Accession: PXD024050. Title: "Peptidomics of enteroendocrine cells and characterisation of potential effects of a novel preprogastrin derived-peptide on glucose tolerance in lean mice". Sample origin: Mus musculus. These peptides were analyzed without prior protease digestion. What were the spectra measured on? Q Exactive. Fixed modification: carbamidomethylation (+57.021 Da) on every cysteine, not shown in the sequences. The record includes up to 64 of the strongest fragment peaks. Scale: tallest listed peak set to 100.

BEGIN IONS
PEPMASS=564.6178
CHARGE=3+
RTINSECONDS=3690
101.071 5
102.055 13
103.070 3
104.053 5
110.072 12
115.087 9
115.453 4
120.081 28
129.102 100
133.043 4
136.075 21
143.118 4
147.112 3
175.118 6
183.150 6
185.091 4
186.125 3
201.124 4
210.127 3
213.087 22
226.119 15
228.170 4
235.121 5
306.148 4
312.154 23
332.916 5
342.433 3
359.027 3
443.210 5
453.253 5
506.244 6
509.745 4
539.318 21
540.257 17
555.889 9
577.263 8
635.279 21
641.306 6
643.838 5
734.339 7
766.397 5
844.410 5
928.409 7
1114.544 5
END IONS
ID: KVPDVPQGTETPHTW
ID confidence: confident, 99%
Modified residues: none; Precursor mass error: +0.1 ppm; Bonds covered: 7 of 14; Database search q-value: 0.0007; Taxon: Mus musculus; Measured neutral mass: 1690.832 Da; Order not shown by the fragments: K1-V2, P3-V5, P6-Q7, G8-E10, T14-W15
Explained peaks:
101.071  Imm-Q
102.055  Imm-E
110.072  Imm-H
228.170  b2
306.148  y2
312.154  y5-H2O++
443.210  y3
539.318  b5
540.257  y4
577.263  y10++
641.306  y5
928.409  y8